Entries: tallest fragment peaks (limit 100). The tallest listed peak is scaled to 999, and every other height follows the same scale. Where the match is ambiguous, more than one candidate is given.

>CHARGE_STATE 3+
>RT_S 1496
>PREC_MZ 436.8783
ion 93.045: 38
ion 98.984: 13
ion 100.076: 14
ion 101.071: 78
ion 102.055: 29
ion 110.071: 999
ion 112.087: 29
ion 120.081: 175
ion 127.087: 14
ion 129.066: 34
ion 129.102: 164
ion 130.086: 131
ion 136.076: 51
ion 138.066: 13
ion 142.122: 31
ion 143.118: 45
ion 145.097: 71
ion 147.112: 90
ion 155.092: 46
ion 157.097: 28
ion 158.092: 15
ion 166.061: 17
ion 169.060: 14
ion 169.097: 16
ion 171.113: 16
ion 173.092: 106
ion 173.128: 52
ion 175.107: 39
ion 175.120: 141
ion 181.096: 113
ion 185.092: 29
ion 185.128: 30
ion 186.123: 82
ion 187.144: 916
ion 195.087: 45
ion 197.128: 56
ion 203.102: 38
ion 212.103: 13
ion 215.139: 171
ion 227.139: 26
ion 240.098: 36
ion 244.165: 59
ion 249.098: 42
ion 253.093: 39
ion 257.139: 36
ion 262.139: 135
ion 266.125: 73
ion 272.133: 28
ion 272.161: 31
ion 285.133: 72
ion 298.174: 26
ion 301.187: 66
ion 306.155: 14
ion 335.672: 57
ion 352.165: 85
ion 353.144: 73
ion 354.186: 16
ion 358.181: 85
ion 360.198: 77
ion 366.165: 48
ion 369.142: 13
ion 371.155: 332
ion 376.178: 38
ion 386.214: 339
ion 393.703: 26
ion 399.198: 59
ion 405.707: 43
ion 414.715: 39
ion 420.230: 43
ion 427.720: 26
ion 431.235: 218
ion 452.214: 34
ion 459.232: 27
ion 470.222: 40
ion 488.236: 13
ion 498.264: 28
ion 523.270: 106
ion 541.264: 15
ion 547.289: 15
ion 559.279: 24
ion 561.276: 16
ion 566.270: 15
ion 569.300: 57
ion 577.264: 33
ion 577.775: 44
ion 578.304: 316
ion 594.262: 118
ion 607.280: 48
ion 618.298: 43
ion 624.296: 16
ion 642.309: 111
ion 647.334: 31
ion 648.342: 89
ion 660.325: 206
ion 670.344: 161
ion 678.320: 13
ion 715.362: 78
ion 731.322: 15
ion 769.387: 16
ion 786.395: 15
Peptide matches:
  HQQEAHFAANR - secure, 99%
PTMs: none; Precursor mass error: +0.9 ppm; Explained intensity: 33%; Bonds covered: 7 of 10; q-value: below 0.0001; Source protein: GLC7-interacting protein 3 (GIP3, Q03016); Organism: Saccharomyces cerevisiae; Precursor neutral mass: 1307.613 Da; Order not shown by the fragments: H1-Q2, Q3-E4, A9-N10
Marked peaks: y1 +R at 175.120, y3 +AN at 360.198, y4 +A at 431.235, y5 +F at 578.304, y6 +H at 715.362, y6^2 at 358.181, y7 +A at 786.395, y7^2 at 393.703, b2 +HQ at 266.125, b5 +QEA at 594.262, b6 +H at 731.322, b6^2 at 366.165, y1-17 at 158.092, y2-17 at 272.133, y5-17 at 561.276, y10-17^2 at 577.775, b2-17 at 249.098, a5 at 566.270, imm Q at 101.071, imm E at 102.055, imm H at 110.071, imm R-17 at 112.087, imm F at 120.081

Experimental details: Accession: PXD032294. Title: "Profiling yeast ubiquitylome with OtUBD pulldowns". The sample was sourced from Saccharomyces cerevisiae. Conditions of this sample: material: whole cell lysate, affinity pulldown eluate; medium: YPD; time: mid-exponential phase. The proteins underwent trypsin digestion. Instrument for these spectra: Q Exactive.